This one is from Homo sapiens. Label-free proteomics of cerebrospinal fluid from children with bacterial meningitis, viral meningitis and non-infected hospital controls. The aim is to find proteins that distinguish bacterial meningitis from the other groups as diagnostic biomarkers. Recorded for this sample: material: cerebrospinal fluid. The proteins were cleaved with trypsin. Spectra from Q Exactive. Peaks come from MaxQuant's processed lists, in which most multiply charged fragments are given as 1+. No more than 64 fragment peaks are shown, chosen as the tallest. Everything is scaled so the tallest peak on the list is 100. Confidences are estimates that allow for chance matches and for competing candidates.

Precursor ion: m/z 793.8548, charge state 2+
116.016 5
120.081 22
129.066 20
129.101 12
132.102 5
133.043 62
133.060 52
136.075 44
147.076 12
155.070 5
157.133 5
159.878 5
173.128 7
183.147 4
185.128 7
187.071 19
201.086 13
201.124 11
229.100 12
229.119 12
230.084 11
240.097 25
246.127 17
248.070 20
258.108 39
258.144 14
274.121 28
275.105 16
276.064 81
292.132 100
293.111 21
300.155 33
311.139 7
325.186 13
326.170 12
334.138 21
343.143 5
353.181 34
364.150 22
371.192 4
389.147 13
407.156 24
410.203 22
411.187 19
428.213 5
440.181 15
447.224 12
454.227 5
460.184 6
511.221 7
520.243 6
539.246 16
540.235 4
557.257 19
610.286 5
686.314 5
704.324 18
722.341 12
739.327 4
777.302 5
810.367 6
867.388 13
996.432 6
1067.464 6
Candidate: EQLGEFYEALDC[Carbamidomethyl]L
Certainty: 0.99
Mods: carbamidomethylation on C12 | Monoisotopic mass: 1585.6970 Da | Error: -1.2 ppm | Bond coverage: 11 of 12 | Order not fixed by the main ion series: E1-Q2
Peak identities:
- 132.102: y(1) +L
- 292.132: y(2) +C[Carbamidomethyl]
- 407.156: y(3) +D
- 520.243: y(4) +L
- 258.108: b(2) +EQ
- 371.192: b(3) +L
- 428.213: b(4) +G
- 557.257: b(5) +E
- 704.324: b(6) +F
- 867.388: b(7) +Y
- 996.432: b(8) +E
- 1067.464: b(9) +A
- 274.121: y(2)-H2O
- 389.147: y(3)-H2O
- 240.097: b(2)-H2O
- 353.181: b(3)-H2O
- 410.203: b(4)-H2O
- 411.187: b(4)-NH3
- 539.246: b(5)-H2O
- 540.235: b(5)-NH3
- 686.314: b(6)-H2O
- 157.133: int. AL-CO
- 185.128: int. AL
- 187.071: int. GE
- 201.086: int. EA
- 201.124: int. LD-CO
- 229.119: int. LD
- 248.070: int. DC[Carbamidomethyl]-CO
- 276.064: int. DC[Carbamidomethyl]
- 293.111: int. YE
- 300.155: int. LGE
- 311.139: int. FY
- 334.138: int. GEF
- 364.150: int. YEA
- 440.181: int. EFY
- 447.224: int. LGEF
- 460.184: int. ALDC[Carbamidomethyl]
- 511.221: int. FYEA
- 120.081: Imm-F
- 133.043: Imm-C(cam)
- 136.075: Imm-Y